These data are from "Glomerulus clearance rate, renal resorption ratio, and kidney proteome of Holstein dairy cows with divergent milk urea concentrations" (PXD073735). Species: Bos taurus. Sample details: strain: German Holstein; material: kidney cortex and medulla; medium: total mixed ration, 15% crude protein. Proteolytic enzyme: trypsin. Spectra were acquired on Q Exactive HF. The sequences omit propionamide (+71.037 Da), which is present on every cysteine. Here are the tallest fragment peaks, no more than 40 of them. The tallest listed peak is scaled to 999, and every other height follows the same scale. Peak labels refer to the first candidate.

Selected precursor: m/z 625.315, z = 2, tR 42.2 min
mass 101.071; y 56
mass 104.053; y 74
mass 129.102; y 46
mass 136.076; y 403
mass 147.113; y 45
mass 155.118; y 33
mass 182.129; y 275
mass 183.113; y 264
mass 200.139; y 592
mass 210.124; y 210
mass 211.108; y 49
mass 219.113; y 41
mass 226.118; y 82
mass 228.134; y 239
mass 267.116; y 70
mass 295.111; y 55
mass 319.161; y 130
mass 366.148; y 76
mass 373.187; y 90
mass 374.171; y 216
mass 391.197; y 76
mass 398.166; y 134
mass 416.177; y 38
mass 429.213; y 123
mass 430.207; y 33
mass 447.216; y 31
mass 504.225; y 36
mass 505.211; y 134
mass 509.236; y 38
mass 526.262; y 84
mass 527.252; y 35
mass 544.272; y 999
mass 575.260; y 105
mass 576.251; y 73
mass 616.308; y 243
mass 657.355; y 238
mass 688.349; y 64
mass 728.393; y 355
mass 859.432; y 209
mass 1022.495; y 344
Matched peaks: 147.113 y1; 319.161 y3; 447.216 y4; 544.272 y5; 657.355 y6; 728.393 y7; 859.432 y8; 1022.495 y9; 228.134 b2; 391.197 b3; 129.102 y1-H2O; 429.213 y4-H2O; 526.262 y5-H2O; 210.124 b2-H2O; 211.108 b2-NH3; 373.187 b3-H2O; 374.171 b3-NH3; 504.225 b4-H2O; 505.211 b4-NH3; 575.260 b5-H2O; 576.251 b5-NH3; 688.349 b6-H2O; 101.071 a1; 200.139 a2; 616.308 precursor-H2O(2+); 226.118 PQ internal; 267.116 YM-CO internal; 295.111 YM internal; 366.148 YMA internal; 398.166 PQGD internal; 104.053 M immonium; 136.076 Y immonium
Peptide: QVYMALPQGDK (near certain, 99%)
Modifications: none
Formula: C55H88N14O17S
Theoretical neutral mass: 1248.6173 Da
Matched intensity: 88%
Bond coverage: 8 of 10
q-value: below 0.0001
Neutral mass: 1248.615 Da
Order taken from the database: Q1-V2, G9-D10